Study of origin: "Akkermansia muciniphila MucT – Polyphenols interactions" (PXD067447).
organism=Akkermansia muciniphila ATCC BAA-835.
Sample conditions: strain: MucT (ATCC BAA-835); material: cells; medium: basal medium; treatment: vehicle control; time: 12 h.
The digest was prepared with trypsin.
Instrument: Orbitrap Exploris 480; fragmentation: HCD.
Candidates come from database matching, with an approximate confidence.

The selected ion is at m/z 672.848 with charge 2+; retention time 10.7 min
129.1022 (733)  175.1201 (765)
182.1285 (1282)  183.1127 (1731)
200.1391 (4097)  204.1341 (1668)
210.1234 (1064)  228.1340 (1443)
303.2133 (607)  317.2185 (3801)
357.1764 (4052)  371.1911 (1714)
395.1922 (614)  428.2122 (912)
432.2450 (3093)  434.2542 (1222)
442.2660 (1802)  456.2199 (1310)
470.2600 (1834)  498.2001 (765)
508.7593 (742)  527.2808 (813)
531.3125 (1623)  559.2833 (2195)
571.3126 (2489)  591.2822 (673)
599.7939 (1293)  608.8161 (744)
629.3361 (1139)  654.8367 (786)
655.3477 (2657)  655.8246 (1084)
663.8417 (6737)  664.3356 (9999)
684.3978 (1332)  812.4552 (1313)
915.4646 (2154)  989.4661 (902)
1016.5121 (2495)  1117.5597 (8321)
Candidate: QVTTCQLHMRK
Probability correct: 0.99
Molecular formula: C55H97N19O16S2
Source protein: 4Fe-4S ferredoxin iron-sulfur binding domain protein (Amuc_0984, B2UQS8)
Residues: 84-94
Residues the ladder does not order: none
Marked peaks: {"664.3356": "parent-NH3^2", "1117.5597": "y9", "663.8417": "parent-H2O^2", "200.1391": "a2", "1016.5121": "y8", "571.3126": "y4", "559.2833": "y9^2", "915.4646": "y7", "228.1340": "b2", "684.3978": "y5", "812.4552": "y6", "456.2199": "b8^2", "599.7939": "b10^2", "434.2542": "y3", "210.1234": "b2-H2O", "608.8161": "y10^2", "508.7593": "y8^2", "129.1022": "y1-H2O", "591.2822": "b10-NH3^2", "303.2133": "y2"}